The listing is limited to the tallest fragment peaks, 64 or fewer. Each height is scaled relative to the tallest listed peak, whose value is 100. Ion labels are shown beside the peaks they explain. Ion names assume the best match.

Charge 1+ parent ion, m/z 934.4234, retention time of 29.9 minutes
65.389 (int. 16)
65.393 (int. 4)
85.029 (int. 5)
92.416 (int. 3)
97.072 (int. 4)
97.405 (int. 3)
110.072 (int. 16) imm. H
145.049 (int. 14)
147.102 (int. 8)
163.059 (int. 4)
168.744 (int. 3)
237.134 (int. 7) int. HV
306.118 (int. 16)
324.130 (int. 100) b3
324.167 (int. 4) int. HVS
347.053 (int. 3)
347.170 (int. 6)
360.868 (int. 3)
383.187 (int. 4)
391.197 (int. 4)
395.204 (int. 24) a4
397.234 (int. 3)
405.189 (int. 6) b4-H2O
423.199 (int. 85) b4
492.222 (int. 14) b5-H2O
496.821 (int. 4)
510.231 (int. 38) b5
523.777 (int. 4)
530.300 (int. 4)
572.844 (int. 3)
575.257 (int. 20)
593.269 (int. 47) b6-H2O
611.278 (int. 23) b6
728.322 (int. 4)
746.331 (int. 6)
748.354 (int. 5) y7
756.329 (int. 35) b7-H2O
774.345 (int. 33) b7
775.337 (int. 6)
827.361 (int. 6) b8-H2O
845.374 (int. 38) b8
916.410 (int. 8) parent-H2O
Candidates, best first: {"ADHVSTYAA": 0.99}
PTMs: none | Precursor error: -3.3 ppm | Explained intensity: 76% | Protein match: HLA class II histocompatibility antigen, DP alpha 1 chain (HLA-DPA1, P20036) | Position in protein: 34-42 | Taxon: Homo sapiens | Order not fixed by the main ion series: A1-D2

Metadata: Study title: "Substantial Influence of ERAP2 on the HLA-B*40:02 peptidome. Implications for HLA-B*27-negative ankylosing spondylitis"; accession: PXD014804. Organism of origin: Homo sapiens. The study asks how the aminopeptidase ERAP2 shapes the peptide repertoire presented by HLA-B*40:02, an MHC class I allele linked to ankylosing spondylitis. HLA-B*40:02-bound peptides from wild-type and CRISPR ERAP2-knockout C1R-B*40:02 transfectant cells were compared by label-free quantitative LC-MS/MS, with three independent preparations per cell line. A protease was not used on the sample before the peptides were measured. Instrument: Q Exactive; fragmentation: HCD.